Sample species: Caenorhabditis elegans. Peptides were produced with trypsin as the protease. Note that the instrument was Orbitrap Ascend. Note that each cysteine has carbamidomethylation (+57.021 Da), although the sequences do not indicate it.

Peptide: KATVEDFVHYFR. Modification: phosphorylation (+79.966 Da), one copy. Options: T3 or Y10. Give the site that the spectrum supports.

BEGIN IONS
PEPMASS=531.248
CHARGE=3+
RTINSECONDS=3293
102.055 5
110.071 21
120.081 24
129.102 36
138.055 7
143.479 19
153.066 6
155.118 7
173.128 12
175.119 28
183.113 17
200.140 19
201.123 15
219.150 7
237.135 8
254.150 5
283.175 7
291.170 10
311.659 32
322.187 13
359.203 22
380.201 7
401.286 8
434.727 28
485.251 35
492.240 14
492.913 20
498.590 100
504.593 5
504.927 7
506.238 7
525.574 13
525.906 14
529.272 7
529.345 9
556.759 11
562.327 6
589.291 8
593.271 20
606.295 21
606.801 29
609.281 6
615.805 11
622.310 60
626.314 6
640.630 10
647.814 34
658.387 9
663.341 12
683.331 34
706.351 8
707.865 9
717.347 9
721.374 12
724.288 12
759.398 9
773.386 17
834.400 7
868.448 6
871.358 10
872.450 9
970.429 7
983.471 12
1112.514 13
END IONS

y4^2+ at 311.659, y3 at 485.251 and y4 at 622.310 will fit T3 but will not fit Y10. The site is T3: KAT[+79.9663]VEDFVHYFR.

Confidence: 0.99
Peak labels: imm(E) 102.055, imm(H) 110.071, imm(F) 120.081, y1 175.119, b2-NH3 183.113, b2 200.140, int(VH) 237.135, b3-H3PO4 283.175, y4^2+ 311.659, y2 322.187, y6^2+ 434.727, y3 485.251, y7^2+ 492.240, p-H3PO4^3+ 498.590, p-NH3^3+ 525.574, p-NH3^3+ iso1 525.906, y8^2+ 556.759, y9^2+ 606.295, y9^2+ iso1 606.801, y4 622.310, b6-H3PO4 626.314, y10-H3PO4^2+ 647.814, y11-H3PO4^2+ 683.331, y5 721.374, b6 724.288, b7-H3PO4 773.386, y6 868.448, b7 871.358, b8-H3PO4 872.450, b8 970.429, y7 983.471, y8 1112.514